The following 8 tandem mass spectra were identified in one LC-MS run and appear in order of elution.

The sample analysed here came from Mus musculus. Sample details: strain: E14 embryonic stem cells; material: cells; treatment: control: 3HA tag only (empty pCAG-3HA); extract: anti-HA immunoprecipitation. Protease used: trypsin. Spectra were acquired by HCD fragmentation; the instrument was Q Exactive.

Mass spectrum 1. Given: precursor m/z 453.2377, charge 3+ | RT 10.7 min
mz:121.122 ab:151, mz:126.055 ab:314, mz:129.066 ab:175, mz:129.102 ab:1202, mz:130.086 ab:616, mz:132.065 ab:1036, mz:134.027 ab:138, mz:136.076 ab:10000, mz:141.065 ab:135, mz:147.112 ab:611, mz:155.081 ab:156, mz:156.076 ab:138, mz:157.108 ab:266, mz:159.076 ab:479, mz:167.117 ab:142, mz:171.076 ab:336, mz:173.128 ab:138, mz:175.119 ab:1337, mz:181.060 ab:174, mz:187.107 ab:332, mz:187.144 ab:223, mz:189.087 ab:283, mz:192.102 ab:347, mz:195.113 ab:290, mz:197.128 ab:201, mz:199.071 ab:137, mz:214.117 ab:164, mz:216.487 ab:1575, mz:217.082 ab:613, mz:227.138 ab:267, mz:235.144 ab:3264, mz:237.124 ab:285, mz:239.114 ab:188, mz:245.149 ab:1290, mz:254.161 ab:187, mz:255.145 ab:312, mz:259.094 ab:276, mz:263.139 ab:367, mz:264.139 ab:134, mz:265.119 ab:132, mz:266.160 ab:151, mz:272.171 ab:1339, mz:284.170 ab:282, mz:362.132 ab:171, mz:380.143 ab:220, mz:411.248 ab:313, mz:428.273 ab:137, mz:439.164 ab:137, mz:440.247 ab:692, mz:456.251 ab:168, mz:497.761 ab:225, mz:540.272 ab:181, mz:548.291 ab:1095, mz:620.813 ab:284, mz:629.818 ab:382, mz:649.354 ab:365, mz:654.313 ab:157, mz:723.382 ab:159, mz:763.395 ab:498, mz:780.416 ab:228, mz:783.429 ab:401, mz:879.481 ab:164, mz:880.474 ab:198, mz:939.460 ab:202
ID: VYTDVNTHRPR 0.99
PTMs: none
Precursor mass error: +1.0 ppm
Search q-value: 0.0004
Precursor neutral mass: 1356.691 Da
Residues whose order the peaks leave open: N6-H8
Ion assignments: 136.076: imm(Y); 157.108: y1-H2O; 175.119: y1; 189.087: int TD-CO; 199.071: int TD-H2O; 214.117: int VN; 217.082: int TD; 235.144: a2; 237.124: int YT-CO; 239.114: int TH; 254.161: y2-H2O; 255.145: y2-NH3; 263.139: b2; 265.119: int YT; 272.171: y2; 362.132: int YTD-H2O; 380.143: int YTD; 411.248: y3-NH3; 428.273: y3; 440.247: y7++; 497.761: y8++; 548.291: y9++; 620.813: y10-H2O++; 629.818: y10++; 649.354: y5-NH3; 763.395: y6-NH3; 780.416: y6; 879.481: y7

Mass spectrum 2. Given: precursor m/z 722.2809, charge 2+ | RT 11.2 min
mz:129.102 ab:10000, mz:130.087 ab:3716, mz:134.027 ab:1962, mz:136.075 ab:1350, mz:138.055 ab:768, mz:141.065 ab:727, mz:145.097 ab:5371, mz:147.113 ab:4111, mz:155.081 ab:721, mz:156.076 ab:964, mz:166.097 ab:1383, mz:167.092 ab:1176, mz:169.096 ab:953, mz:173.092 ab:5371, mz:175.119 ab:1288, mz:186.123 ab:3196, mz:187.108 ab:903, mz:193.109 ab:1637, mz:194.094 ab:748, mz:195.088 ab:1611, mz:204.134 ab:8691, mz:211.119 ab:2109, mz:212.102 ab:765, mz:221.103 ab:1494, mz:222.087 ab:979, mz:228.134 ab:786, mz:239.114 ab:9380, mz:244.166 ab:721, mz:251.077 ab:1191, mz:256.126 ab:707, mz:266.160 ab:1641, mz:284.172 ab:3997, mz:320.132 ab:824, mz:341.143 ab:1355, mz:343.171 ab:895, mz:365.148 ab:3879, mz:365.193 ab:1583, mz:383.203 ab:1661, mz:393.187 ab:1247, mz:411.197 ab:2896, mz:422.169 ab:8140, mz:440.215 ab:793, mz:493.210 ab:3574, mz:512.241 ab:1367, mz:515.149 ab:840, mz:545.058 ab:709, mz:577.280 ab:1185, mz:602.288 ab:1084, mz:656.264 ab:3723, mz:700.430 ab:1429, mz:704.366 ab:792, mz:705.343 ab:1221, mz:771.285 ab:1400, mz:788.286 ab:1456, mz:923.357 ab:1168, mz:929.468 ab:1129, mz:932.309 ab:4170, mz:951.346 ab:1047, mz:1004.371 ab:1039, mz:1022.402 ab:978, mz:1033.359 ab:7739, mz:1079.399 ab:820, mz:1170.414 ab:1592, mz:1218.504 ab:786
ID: TATHTC[+58.0055]DYAGC[+58.0055]GK 0.90
Precursor neutral mass: 1442.547 Da
Ion assignments: 129.102: y1-H2O; 130.087: y1-NH3; 136.075: imm(Y); 145.097: a2; 147.113: y1; 155.081: b2-H2O; 173.092: b2; 186.123: y2-H2O; 187.108: y2-NH3; 204.134: y2; 211.119: int TH-CO; 221.103: int TH-H2O; 239.114: int TH; 256.126: b3-H2O; 365.148: y3; 383.203: a4; 393.187: b4-H2O; 411.197: b4; 422.169: y4; 493.210: y5; 512.241: b5; 656.264: y6; 771.285: y7; 788.286: b7; 923.357: a8; 932.309: y8; 951.346: b8; 1004.371: b9-H2O; 1033.359: y9; 1079.399: b10; 1170.414: y10

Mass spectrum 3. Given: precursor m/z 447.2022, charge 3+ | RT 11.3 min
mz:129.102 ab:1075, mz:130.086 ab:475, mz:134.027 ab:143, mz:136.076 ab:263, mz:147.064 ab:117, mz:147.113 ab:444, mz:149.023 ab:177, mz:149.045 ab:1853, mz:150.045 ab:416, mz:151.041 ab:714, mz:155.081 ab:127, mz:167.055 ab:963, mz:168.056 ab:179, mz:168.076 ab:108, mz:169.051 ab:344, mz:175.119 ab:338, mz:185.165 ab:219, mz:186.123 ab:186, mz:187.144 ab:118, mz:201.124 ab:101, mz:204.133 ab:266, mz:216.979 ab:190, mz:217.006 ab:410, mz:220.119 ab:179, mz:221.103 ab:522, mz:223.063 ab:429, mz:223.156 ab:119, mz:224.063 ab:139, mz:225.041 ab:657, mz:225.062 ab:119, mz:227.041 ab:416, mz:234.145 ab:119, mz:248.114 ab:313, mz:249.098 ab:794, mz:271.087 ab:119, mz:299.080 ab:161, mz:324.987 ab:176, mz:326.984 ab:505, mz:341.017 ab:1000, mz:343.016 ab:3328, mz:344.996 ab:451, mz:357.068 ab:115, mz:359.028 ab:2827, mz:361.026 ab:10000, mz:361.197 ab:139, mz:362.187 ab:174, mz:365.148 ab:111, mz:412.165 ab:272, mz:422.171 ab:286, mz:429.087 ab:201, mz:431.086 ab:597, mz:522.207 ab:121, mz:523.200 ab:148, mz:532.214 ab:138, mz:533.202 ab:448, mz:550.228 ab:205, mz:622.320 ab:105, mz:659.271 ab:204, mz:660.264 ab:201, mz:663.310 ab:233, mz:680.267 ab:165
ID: QHIC[+58.0055]HIQGC[+58.0055]GK 0.90
Precursor neutral mass: 1338.585 Da
Ion assignments: 129.102: y1-H2O; 130.086: y1-NH3; 147.113: y1; 186.123: y2-H2O; 204.133: y2; 248.114: b2-H2O; 249.098: b2-NH3; 361.197: b3-H2O; 365.148: y3; 422.171: y4; 522.207: b4-H2O; 523.200: b4-NH3; 533.202: y5-NH3; 550.228: y5; 659.271: b5-H2O; 663.310: y6

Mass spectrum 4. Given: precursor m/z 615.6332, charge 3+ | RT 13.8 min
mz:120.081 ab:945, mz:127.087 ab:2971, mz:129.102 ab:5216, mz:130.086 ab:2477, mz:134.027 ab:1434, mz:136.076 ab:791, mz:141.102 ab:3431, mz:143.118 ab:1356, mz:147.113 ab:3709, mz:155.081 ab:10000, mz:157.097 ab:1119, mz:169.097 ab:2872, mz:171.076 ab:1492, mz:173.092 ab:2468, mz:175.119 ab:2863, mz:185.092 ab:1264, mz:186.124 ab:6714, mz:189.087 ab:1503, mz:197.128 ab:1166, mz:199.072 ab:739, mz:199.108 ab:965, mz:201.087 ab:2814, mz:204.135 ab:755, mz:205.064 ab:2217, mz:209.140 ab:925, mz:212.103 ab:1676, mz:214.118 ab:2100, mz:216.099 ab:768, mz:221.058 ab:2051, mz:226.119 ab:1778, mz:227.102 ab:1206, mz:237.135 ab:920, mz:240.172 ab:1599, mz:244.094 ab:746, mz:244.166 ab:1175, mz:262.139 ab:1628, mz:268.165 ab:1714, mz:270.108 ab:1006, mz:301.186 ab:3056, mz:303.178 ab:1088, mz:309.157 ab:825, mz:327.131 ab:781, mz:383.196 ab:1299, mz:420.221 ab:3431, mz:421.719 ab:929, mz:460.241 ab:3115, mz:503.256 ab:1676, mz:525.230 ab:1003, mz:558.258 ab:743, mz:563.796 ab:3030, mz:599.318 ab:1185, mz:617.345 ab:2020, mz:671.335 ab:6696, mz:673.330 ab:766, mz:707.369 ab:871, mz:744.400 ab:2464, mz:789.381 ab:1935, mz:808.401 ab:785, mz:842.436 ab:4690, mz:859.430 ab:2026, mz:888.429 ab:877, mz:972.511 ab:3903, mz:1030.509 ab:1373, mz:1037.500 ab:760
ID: APGPGPEGSSSLHPNPTDK 0.90
PTMs: none
Precursor mass error: +4.2 ppm
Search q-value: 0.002
Precursor neutral mass: 1843.878 Da
Residues whose order the peaks leave open: A1-P2, P4-L12, P14-N15, P16-T17
Ion assignments: 129.102: y1-H2O; 130.086: y1-NH3; 141.102: a2; 147.113: y1; 169.097: b2; 173.092: y3-H2O++; 212.103: int GPG; 226.119: b3; 262.139: y2; 309.157: int PNP; 460.241: y4; 525.230: int PNPTD; 671.335: y6; 808.401: y7

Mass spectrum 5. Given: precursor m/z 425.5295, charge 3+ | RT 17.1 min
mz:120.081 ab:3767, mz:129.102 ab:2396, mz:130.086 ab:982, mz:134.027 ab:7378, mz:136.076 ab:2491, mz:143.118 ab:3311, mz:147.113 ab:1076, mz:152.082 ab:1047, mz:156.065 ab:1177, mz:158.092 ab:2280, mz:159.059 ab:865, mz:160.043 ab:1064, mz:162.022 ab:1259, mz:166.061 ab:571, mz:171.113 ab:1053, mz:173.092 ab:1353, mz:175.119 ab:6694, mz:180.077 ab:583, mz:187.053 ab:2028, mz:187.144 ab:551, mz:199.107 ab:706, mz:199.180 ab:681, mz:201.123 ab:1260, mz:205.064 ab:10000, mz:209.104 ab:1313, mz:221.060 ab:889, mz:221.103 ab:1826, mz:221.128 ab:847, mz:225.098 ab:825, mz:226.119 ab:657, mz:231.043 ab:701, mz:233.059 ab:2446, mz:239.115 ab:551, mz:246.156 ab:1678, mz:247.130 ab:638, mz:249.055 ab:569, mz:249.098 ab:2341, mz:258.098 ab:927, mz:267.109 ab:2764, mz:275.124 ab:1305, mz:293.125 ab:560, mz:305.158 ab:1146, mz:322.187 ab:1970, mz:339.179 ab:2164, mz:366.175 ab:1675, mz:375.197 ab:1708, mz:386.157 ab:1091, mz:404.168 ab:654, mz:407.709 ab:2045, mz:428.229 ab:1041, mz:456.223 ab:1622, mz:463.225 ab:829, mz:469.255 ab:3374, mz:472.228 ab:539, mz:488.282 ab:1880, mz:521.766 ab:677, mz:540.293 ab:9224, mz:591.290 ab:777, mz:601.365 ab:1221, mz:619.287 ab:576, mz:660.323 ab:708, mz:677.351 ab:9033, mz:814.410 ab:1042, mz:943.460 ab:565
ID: C[+58.0055]AVEHHAFFR 0.90
Precursor neutral mass: 1273.567 Da
Ion assignments: 120.081: imm(F); 134.027: a1; 143.118: int AV-CO; 158.092: y1-NH3; 171.113: int AV; 175.119: y1; 205.064: a2; 209.104: int HA; 233.059: b2; 239.115: int EH-CO; 247.130: int HH-CO; 249.098: int EH-H2O; 267.109: int EH; 275.124: int HH; 305.158: y2-NH3; 322.187: y2; 339.179: y5++; 366.175: int VEH; 386.157: int EHH-H2O; 404.168: int EHH; 407.709: y6++; 463.225: y7-H2O++; 469.255: y3; 472.228: y7++; 521.766: y8++; 540.293: y4; 660.323: y5-NH3; 677.351: y5; 814.410: y6; 943.460: y7

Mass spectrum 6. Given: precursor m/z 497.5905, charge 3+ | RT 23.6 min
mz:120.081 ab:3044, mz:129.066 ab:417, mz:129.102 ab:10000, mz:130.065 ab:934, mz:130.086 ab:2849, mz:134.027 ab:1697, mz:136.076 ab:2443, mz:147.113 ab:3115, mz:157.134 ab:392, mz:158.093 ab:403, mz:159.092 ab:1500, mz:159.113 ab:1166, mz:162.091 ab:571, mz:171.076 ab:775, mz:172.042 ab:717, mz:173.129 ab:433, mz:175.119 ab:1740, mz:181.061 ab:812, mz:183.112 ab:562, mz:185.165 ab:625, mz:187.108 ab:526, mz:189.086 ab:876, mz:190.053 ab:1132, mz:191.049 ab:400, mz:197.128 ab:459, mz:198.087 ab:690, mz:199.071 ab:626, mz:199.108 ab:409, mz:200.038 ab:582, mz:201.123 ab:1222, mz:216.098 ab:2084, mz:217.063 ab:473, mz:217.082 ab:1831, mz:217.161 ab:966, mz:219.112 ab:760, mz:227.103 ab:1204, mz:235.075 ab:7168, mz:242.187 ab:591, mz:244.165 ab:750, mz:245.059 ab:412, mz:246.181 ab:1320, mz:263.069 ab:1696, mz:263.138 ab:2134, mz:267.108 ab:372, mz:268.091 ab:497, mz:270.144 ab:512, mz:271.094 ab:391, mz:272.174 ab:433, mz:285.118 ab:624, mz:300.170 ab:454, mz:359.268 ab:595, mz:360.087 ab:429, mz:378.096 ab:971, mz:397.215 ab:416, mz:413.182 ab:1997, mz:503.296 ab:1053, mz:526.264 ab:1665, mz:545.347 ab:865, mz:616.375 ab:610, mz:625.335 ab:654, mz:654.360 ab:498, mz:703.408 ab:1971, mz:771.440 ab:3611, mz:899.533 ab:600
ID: TC[+58.0055]TDIKPEWLVK 0.90
Precursor neutral mass: 1489.750 Da
Ion assignments: 129.102: y1-H2O; 130.086: y1-NH3; 147.113: y1; 159.092: imm(W); 235.075: a2; 245.059: b2-H2O; 246.181: y2; 263.069: b2; 359.268: y3; 360.087: int C[+58.0055]TD-H2O; 378.096: int C[+58.0055]TD; 413.182: int PEW; 526.264: int PEWL; 545.347: y4; 625.335: int PEWLV; 771.440: y6; 899.533: y7

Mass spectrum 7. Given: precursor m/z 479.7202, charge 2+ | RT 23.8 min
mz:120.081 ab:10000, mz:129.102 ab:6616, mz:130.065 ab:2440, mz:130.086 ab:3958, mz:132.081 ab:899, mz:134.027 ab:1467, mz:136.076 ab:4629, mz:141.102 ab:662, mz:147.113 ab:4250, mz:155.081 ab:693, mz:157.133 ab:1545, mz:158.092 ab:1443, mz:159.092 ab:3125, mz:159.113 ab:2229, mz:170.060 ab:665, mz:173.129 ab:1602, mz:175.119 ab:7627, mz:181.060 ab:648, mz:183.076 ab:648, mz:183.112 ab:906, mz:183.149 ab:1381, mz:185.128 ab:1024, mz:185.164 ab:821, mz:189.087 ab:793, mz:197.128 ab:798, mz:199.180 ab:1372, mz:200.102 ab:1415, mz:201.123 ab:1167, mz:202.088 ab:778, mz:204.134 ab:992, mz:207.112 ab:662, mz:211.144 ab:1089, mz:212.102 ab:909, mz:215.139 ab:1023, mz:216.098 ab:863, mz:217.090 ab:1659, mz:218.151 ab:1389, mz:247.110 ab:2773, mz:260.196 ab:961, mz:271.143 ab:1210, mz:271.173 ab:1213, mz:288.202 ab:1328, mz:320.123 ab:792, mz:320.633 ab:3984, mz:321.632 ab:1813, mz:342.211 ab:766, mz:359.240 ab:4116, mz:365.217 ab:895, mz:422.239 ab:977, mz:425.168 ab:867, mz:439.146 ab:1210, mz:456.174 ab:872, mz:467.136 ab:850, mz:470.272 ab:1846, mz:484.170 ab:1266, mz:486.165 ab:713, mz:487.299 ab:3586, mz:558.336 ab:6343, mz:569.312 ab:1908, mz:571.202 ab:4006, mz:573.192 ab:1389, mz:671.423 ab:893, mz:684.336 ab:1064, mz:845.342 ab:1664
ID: IC[+58.0055]DFGFAK 0.90
Precursor neutral mass: 957.426 Da
Ion assignments: 120.081: imm(F); 129.102: y1-H2O; 130.086: y1-NH3; 147.113: y1; 201.123: y2-NH3; 218.151: y2; 247.110: a2; 320.123: int DFG; 365.217: y3; 422.239: y4; 569.312: y5; 684.336: y6; 845.342: y7

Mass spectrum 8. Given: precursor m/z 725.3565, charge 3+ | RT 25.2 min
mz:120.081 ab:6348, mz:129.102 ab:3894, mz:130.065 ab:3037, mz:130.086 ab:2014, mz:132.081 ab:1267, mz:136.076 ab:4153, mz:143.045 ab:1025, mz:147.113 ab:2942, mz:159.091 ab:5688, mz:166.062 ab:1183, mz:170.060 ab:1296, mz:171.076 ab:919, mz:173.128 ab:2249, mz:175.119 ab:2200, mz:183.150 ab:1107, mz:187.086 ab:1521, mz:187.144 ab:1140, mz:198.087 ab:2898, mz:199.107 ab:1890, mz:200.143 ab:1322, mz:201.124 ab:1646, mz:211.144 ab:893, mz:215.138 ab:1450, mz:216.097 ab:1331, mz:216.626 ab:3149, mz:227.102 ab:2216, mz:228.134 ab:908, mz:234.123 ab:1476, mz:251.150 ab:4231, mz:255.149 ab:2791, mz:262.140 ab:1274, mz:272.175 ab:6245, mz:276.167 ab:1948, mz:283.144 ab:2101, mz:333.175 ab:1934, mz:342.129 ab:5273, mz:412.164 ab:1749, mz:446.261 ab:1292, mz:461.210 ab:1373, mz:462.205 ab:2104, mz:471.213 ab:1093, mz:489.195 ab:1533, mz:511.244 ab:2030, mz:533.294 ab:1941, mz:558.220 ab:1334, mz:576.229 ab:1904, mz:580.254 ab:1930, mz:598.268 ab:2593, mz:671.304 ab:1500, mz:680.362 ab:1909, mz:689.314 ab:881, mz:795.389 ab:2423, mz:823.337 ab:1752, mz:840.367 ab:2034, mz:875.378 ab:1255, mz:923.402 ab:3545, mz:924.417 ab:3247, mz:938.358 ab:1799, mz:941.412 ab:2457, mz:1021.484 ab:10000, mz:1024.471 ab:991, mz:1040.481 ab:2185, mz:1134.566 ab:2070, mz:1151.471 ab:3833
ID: IHC[+58.0055]SVQNTVIPEDFSIADK 0.90
Precursor neutral mass: 2173.048 Da
Ion assignments: 120.081: imm(F); 129.102: y1-H2O; 130.086: y1-NH3; 147.113: y1; 173.128: int TV-CO; 183.150: int IP-CO; 198.087: int NT-H2O; 199.107: int PE-CO; 201.124: int TV; 211.144: int IP; 216.097: int NT; 227.102: int PE; 228.134: int VQ; 251.150: b2; 262.140: y2; 333.175: y3; 342.129: int PED; 412.164: b3; 446.261: y4; 462.205: b8-H2O++; 471.213: b8++; 489.195: int PEDF; 511.244: y9++; 533.294: y5; 576.229: int PEDFS; 580.254: b5-H2O; 598.268: b5; 680.362: y6; 689.314: int PEDFSI; 795.389: y7; 823.337: b7-NH3; 840.367: b7; 923.402: b8-H2O; 941.412: b8; 1021.484: y9; 1040.481: b9; 1134.566: y10